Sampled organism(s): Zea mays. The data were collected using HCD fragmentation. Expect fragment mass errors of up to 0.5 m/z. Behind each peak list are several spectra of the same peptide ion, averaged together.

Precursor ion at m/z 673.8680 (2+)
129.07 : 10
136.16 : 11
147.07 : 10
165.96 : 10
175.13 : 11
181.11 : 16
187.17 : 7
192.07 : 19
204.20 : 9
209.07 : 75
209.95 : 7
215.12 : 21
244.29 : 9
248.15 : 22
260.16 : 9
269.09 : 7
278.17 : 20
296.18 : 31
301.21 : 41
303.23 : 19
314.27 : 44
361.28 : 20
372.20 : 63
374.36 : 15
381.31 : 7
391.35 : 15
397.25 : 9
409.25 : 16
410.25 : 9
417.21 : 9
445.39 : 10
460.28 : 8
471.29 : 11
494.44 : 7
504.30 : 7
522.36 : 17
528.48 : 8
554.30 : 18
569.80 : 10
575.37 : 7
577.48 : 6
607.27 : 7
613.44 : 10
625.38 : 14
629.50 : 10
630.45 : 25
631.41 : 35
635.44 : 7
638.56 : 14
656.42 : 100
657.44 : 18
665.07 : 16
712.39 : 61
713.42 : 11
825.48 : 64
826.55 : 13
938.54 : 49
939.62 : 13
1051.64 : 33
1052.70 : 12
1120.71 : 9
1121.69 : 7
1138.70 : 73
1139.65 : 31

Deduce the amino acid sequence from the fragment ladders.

The precursor at m/z 673.8680, charge 2+, has a neutral mass of 1345.721 Da.

y series (read from the C-terminus; start 19.018, water plus a proton):
y1 175.13: +156.11 = R
y2 303.23: +128.10 = K/Q
y3 417.21: +113.98 = N
y4 554.30: +137.09 = H
y5 625.38: +71.08 = A
y6 712.39: +87.01 = S
y7 825.48: +113.09 = L/I
y8 938.54: +113.06 = L/I
y9 1051.64: +113.10 = L/I
y10 1138.70: +87.06 = S
Delta (MH+ - last y): 208.03 = tentatively A + H, order unknown

Here is the b series, read from the N-terminus and starting from a proton (1.007):
b2 209.07: +208.06 = tentatively A + H, order unknown
b3 296.18: +87.11 = S
b4 409.25: +113.07 = L/I
b5 522.36: +113.11 = L/I
b6 635.44: +113.08 = L/I

The steps fix {208.06}SLLLSAHN(K/Q)R, where a mass stands for residues that they leave open. Leu and Ile weigh the same, so both are written L.

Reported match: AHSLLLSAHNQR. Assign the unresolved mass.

208.06: AH, 208.096 by calculation
The peptide's calculated mass is 1345.721 Da.

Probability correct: 99%
Matched peaks: y1 = 175.13, y2 = 303.23, y3 = 417.21, y4 = 554.30, y5 = 625.38, y6 = 712.39, y7 = 825.48, y8 = 938.54, y9 = 1051.64, y10 = 1138.70, y10(2+) = 569.80, y11(2+) = 638.56, b2 = 209.07, b3 = 296.18, b4 = 409.25, b5 = 522.36, b6 = 635.44, b8(2+) = 397.25, y5-18 = 607.27, y10-18 = 1120.71, b3-18 = 278.17, b4-18 = 391.35, b5-18 = 504.30, a2 = 181.11, a4 = 381.31, a5 = 494.44, prec-18(2+) = 665.07, y6 iso1 = 713.42, y7 iso1 = 826.55, y8 iso1 = 939.62, y9 iso1 = 1052.70, y10 iso1 = 1139.65